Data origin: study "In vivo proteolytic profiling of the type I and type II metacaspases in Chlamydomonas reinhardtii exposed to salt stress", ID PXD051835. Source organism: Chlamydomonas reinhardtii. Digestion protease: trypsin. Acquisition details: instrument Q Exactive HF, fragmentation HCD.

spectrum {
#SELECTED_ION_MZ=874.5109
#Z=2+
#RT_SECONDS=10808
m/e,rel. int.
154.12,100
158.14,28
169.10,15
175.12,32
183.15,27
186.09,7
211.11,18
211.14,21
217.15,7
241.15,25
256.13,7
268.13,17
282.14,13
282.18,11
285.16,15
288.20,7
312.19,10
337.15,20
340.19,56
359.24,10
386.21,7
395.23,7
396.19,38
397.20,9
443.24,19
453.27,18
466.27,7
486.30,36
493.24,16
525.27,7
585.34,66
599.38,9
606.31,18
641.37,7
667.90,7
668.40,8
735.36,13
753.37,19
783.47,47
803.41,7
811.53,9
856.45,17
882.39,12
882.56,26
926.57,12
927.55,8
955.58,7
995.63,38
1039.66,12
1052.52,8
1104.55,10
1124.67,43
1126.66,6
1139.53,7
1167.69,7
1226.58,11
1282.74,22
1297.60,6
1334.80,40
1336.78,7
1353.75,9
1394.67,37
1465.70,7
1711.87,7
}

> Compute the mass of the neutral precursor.
Evaluating 2 × (m/z − 1.00728) gives 1747.007 Da.

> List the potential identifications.
(+42.01)-AAPLADQLDIVIPTIR
Estimated confidence: highly likely, 90%

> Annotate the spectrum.
175.12 is y1; 282.14 is b3; 288.20 is y2; 395.23 is b4; 466.27 is b5; 486.30 is y4; 599.38 is y5; 811.53 is y7; 926.57 is y8; 1039.66 is y9; 1167.69 is y10; 1282.74 is y11; 1353.75 is y12

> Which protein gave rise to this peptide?
UDP-arabinopyranose mutase (EZY11, A2PZC2), residues 2 to 17.

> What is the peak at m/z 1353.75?
That peak, m/z 1353.75, is y12: the last 12 residues (ADQLDIVIPTIR), charge 1+.